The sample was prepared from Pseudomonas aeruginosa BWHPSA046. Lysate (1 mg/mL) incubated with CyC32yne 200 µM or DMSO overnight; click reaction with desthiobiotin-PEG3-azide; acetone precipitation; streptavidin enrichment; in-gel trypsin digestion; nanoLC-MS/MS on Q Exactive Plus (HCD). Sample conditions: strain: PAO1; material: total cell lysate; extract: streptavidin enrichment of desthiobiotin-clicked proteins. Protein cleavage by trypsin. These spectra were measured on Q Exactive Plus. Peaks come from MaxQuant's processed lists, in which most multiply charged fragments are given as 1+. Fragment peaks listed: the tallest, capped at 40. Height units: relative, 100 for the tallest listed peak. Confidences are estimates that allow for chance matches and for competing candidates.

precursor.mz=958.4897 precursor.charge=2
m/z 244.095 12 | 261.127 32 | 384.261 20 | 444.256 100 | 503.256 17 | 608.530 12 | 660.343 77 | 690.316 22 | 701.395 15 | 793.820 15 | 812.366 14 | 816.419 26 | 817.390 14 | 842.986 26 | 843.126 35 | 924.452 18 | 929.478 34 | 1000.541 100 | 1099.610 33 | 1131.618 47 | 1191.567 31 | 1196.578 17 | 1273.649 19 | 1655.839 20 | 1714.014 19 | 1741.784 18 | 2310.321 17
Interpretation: IM(+15.99)LDAEQVALDSGIPATR
Match probability: 90%
Other possibilities: none
Formula: C81H138N22O29S | Theoretical neutral mass: 1914.9721 Da | Share of listed intensity explained: 38% | Bonds covered: 6 of 17 | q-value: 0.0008 | Order taken from the database: I1-M2, L3-Q7, A9-L10, S12-I14, P15-R18
Interpreted peaks:
444.26,y4+
1000.54,y10+
1099.61,y11+
261.13,b2+
816.42,y8+
701.40,y7+